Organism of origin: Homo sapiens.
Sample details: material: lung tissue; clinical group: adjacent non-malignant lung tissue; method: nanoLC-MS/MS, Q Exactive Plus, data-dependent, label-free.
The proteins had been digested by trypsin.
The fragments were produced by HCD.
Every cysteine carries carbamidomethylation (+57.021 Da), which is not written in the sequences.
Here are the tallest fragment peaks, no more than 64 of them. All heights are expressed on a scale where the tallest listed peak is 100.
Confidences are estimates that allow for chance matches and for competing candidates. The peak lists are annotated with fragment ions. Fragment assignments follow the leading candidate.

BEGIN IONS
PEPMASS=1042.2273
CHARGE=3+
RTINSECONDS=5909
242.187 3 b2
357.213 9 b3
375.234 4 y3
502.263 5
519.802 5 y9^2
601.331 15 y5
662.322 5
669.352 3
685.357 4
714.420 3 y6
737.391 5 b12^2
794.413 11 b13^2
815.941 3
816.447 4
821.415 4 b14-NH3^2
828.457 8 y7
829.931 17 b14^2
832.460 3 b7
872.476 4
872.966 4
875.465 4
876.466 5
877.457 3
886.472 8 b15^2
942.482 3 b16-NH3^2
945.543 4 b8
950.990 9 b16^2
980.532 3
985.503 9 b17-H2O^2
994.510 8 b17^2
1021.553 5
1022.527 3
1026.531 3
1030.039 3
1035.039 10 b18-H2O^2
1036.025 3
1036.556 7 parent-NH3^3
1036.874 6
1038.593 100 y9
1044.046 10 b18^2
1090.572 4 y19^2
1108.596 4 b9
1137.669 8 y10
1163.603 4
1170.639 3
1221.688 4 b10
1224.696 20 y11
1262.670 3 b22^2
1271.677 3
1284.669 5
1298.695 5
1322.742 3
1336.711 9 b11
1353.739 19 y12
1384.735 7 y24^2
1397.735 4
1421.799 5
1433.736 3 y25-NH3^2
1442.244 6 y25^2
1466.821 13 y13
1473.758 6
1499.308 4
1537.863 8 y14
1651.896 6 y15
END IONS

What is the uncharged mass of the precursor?
Subtract 1.00728 from the m/z and multiply the result by 3: 3123.660 Da.

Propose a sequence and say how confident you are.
{"KLN[Deamidated]NLTFLYLDHNALESVPLNLPESLR": "98%"}

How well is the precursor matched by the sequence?
m/z calculated: 1042.2274. Resulting error: -0.1 ppm.